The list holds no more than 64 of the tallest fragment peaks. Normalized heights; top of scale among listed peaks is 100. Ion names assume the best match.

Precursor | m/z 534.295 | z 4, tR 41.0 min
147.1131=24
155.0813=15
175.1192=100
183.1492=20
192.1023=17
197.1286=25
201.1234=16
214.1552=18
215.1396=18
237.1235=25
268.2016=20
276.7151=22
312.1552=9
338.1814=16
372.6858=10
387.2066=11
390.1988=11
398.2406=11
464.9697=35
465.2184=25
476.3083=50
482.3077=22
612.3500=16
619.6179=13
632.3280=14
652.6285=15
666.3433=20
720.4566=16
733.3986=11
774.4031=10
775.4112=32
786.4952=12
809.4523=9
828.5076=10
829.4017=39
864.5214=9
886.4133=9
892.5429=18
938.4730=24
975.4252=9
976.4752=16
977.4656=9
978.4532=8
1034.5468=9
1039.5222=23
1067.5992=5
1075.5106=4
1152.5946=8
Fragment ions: 147.11: y1, 612.35: y5, 775.41: y6, 938.47: y7, 1039.52: y8, 201.12: y2-17, 632.33: y10-18(2+)
Matches:
#1 KKPLLSDAELTYYEHKAK | fairly confident
Mods: none | Molecular formula: C98H156N24O29 | Cleavages seen: 5 of 17 | Protein's organism: Mus musculus | Residues whose order the peaks leave open: K1-L10, E14-A17

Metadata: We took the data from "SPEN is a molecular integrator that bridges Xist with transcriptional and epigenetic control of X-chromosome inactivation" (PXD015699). The sample derives from Mus musculus. Recorded for this sample: material: nuclear extract; extract: GFP-trap immunoprecipitate. The protein sample was treated with trypsin for digestion. Which instrument and fragmentation? Q Exactive HF-X and HCD.